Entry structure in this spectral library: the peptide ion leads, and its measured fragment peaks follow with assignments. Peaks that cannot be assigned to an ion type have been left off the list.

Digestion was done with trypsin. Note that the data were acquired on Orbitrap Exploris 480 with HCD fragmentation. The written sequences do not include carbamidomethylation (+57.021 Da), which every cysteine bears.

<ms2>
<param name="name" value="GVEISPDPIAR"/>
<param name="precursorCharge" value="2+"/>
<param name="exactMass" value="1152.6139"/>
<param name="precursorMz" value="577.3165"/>
<mass_to_charge>102.055 129.102 157.097 175.119 286.139 310.139 334.689 378.205 456.292 668.372 755.404 868.488 997.533</mass_to_charge>
<rel_int>19 100 34 7 25 5 7 5 32 33 44 19 8</rel_int>
<ion>"imm(E)" "a2" "b2" "y1" "b3" "internal PDP" "y6++" "y7++" "y4" "y6" "y7" "y8" "y9"</ion>
</ms2>
Match probability: 0.99

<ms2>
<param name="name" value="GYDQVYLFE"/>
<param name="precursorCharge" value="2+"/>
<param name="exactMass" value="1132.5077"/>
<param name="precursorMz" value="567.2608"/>
<mass_to_charge>101.071 102.055 120.081 130.050 136.075 148.060 193.097 221.091 233.164 244.092 249.158 261.160 263.137 277.119 277.153 295.128 336.118 464.179 546.214 563.240 726.302 821.379 839.382</mass_to_charge>
<rel_int>15 15 100 12 21 43 18 7 9 9 8 8 4 3 7 38 7 3 3 6 6 3 3</rel_int>
<ion>"imm(Q)" "imm(E)" "imm(F)" "y1-H2O" "imm(Y)" "y1" "a2" "b2" "internal LF-CO" "internal DQ" "internal YL-CO" "internal LF" "internal VY" "y2-H2O" "internal YL" "y2" "b3" "b4" "b5-NH3" "b5" "b6" "b7-H2O" "b7"</ion>
</ms2>
Match probability: 0.99